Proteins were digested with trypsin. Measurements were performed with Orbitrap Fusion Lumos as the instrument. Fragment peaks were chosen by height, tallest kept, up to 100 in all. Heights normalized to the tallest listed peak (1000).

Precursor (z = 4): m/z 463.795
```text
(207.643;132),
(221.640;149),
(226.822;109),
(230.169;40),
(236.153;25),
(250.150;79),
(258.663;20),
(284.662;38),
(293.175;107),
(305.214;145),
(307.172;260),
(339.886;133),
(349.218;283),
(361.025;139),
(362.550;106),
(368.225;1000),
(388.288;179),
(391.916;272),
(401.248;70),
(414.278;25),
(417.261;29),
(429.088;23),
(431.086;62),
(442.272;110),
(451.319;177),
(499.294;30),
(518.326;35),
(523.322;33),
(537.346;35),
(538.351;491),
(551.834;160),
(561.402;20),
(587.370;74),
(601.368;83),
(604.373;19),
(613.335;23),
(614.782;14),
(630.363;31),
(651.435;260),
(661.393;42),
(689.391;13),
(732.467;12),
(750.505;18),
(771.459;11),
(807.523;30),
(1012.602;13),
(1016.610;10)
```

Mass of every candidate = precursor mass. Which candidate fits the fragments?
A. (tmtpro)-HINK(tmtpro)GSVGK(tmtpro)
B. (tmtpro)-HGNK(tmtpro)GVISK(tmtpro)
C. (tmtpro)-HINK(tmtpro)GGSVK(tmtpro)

The answer is (tmtpro)-HGNK(tmtpro)GVISK(tmtpro), option B.

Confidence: 0.99
Peaks accounted for: b5^3+ (368.225), y2 (538.351), b4^3+ (349.218), b3^2+ (307.172), y3 (651.435), y1 (451.319), b5^2+ (551.834), b1^2+ (221.640), cleaved tag (305.214), b1 (442.272), b6^2+ (601.368), b2^2+ (250.150), b6^3+ (401.248), int(GNK(tmtpro)G) (661.393), b4^2+ (523.322), b2 (499.294), y5 (807.523), a1 (414.278), b3 (613.335), int(GNK(tmtpro)) (604.373), y4 (750.505)